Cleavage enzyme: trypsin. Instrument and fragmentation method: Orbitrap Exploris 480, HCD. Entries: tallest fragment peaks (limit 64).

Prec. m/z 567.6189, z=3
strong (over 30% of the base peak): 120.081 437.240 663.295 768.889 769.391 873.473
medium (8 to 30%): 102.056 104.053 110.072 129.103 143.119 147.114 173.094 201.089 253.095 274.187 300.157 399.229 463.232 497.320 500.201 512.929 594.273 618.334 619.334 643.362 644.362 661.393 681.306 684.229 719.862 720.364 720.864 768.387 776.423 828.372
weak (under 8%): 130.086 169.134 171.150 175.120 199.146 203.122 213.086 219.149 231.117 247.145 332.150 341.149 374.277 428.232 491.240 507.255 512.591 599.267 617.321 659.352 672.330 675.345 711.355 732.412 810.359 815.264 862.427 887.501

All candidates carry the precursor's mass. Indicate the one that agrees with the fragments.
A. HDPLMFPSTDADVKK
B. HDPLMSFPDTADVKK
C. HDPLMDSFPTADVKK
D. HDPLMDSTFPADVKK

B fits best.

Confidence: 0.99
Peak identities: Imm-M = 104.053, Imm-H = 110.072, Imm-F = 120.081, y1-H2O = 129.103, y1-NH3 = 130.086, y1 = 147.114, int. TA = 173.094, int. DP = 213.086, b2 = 253.095, b6-H2O++ = 332.150, y3 = 374.277, y8-H2O++ = 428.232, y8++ = 437.240, b4 = 463.232, int. PDTAD = 500.201, b5 = 594.273, int. PDTADV = 599.267, y6-NH3 = 644.362, y6 = 661.393, b6-H2O = 663.295, b6 = 681.306, y7 = 776.423, b7-H2O = 810.359, b7 = 828.372, y8 = 873.473